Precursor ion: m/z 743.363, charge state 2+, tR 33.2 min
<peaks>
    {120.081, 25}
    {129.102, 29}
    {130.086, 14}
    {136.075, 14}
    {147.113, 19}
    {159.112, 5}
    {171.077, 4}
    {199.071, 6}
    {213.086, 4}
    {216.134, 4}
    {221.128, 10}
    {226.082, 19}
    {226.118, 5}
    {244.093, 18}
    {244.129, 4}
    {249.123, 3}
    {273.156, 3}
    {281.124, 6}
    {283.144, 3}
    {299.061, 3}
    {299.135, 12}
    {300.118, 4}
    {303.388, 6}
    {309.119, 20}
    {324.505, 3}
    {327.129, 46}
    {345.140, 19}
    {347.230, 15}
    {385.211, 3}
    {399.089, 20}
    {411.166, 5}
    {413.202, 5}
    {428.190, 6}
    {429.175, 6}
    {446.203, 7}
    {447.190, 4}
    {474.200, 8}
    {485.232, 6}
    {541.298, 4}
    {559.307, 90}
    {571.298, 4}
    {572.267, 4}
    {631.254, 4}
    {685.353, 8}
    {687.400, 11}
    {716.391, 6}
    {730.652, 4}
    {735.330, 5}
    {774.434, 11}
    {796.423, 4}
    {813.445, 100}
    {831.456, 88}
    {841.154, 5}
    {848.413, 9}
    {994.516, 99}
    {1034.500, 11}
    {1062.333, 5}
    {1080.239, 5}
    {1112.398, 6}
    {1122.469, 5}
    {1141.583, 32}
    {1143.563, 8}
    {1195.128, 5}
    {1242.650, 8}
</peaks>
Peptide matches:
1) ENTFYGSKPDSLK [secure, 99%]
PTMs: none | Chemical formula: C66H100N16O23 | Matched intensity: 76% | Backbone bonds with an ion: 9 of 12 | Protein match: S-methyl-5'-thioadenosine phosphorylase (I0B503) | Protein positions: 115-127 | Neutral mass: 1484.711 Da | Residues the ladder does not order: E1-N2, P9-D10, S11-L12
Fragment ions: immonium F (120.081); y1-H2O (129.102); y1-NH3 (130.086); immonium Y (136.075); y1 (147.113); internal PD (213.086); internal SK (216.134); internal TF-CO (221.128); b2-H2O (226.082); b2 (244.093); internal TF (249.123); internal GSK (273.156); internal PDS (300.118); b3-H2O (327.129); b3 (345.140); y3 (347.230); internal PDSL (413.202); b4-H2O (474.200); y5-H2O (541.298); y5 (559.307); y10(2+) (571.298); y6 (687.400); y7 (774.434); y8-H2O (813.445); y8 (831.456); y9 (994.516); b10-NH3 (1122.469); y10 (1141.583); y11 (1242.650)

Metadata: The sample originates from Schistosoma mansoni. Experimental condition: material: esophageal fragment of adult worm; time: adult, 45 days after mouse infection. Enzyme used for proteolysis: trypsin. Recorded on Q Exactive HF.